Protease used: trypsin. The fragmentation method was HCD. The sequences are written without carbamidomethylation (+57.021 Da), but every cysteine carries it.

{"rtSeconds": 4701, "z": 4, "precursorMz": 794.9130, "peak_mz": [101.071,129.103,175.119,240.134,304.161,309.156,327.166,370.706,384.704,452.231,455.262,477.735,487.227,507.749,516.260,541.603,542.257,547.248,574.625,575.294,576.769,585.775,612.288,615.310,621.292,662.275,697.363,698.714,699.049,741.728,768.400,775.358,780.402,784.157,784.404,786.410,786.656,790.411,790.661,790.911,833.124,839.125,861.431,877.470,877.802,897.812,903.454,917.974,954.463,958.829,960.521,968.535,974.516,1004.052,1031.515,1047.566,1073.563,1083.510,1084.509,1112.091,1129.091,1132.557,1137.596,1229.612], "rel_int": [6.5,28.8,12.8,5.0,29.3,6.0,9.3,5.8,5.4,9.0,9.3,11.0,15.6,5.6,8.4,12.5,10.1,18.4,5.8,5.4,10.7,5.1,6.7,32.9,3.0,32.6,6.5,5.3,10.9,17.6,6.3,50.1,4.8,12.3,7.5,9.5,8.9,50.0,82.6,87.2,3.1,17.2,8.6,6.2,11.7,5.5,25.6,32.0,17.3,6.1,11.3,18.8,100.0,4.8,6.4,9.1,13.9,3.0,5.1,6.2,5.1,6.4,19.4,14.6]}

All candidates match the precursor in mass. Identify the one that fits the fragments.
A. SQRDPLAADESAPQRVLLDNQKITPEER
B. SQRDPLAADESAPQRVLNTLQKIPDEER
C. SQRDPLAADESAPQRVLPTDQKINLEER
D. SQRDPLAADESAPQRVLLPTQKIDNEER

SQRDPLAADESAPQRVLLPTQKIDNEER (D). Matched ions (b and y): 25 for A, 22 for B, 23 for C and 37 for D.

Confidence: 99%
Fragment ions: imm Q = 101.071, y(1) = 175.119, y(2) = 304.161, int PTQ-H2O = 309.156, int PTQ = 327.166, b(7)++ = 384.704, y(7)++ = 452.231, int PTQK = 455.262, b(9)++ = 477.735, b(4) = 487.227, y(8)-NH3++ = 507.749, y(8)++ = 516.260, b(15)+++ = 541.603, b(10)++ = 542.257, y(4) = 547.248, b(16)+++ = 574.625, b(11)-H2O++ = 576.769, b(11)++ = 585.775, b(12)-H2O++ = 612.288, y(10)++ = 615.310, b(12)++ = 621.292, y(5) = 662.275, b(6) = 697.363, y(18)+++ = 698.714, y(18)+++ isotope = 699.049, y(19)+++ = 741.728, b(7) = 768.400, y(6) = 775.358, p-H2O++++ = 790.411, p-NH3++++ = 790.661, p-NH3++++ isotope = 790.911, b(23)+++ = 839.125, b(16)++ = 861.431, b(24)+++ = 877.470, b(24)+++ isotope = 877.802, y(7) = 903.454, b(17)++ = 917.974, b(9) = 954.463, y(16)++ = 968.535, b(18)++ = 974.516, y(17)++ = 1004.052, y(8) = 1031.515, y(18)++ = 1047.566, b(20)++ = 1073.563, b(10) = 1083.510, y(19)++ = 1112.091, b(21)-NH3++ = 1129.091, y(9) = 1132.557, b(21)++ = 1137.596, y(10) = 1229.612